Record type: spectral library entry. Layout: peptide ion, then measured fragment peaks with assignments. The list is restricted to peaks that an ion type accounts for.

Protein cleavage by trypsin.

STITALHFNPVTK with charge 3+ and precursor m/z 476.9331
pic 110.07 / 91 immonium H, pic 116.07 / 79 y2-NH3++, pic 120.08 / 100 immonium F, pic 161.09 / 52 a2
pic 189.09 / 44 b2, pic 248.16 / 46 y2, pic 421.73 / 38 y7++, pic 444.28 / 23 y4
pic 705.39 / 56 y6, pic 842.45 / 53 y7, pic 1026.57 / 24 y9, pic 1127.62 / 80 y10
pic 1240.70 / 28 y11
Estimated probability: 99%